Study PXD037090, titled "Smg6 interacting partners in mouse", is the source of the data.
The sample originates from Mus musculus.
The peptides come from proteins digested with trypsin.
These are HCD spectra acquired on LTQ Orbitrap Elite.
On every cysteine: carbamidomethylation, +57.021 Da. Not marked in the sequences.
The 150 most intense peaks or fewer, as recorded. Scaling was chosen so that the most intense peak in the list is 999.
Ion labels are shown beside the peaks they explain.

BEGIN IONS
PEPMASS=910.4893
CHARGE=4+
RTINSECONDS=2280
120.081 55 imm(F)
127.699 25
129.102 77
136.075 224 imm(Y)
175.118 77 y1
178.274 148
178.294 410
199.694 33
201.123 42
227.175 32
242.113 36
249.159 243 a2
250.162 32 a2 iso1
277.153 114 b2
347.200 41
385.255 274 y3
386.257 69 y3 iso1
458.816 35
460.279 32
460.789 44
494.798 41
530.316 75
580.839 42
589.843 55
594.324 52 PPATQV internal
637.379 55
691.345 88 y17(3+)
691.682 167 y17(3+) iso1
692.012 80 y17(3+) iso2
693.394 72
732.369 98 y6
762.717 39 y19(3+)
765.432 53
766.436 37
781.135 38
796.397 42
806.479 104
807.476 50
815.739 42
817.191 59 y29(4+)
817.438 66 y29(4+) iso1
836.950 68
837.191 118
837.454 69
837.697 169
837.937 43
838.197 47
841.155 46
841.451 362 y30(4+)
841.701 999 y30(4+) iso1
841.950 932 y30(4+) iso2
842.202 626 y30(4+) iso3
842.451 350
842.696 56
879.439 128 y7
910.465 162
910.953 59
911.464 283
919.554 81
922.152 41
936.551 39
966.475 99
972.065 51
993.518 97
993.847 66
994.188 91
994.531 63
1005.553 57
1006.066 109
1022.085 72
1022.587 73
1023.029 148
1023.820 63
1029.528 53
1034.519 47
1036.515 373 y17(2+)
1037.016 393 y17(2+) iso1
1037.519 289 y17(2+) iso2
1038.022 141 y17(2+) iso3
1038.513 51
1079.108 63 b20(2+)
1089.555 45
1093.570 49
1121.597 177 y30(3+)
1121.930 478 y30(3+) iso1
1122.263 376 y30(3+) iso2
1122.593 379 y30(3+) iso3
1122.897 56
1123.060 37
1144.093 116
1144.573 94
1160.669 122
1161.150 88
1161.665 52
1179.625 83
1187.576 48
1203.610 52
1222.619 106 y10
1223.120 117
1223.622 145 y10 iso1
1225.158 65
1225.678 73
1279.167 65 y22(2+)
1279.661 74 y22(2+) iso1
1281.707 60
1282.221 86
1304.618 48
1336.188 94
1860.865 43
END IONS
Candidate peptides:
1. YLPPATQVVLISATLPHEILEMTNKFMTDPIR (90%)
PTMs: none | Elemental formula: C166H268N40O47S2 | Calculated monoisotopic mass: 3637.9252 Da | Mass error: +0.8 ppm | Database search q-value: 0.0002 | Source protein: Eukaryotic initiation factor 4A-III (Eif4a3, Q91VC3) | Species: Mus musculus | Residues whose order the peaks leave open: Y1-L2, P4-L10, I11-A13, T14-L15, P16-L20, E21-M22, T23-K25, M27-D29, P30-I31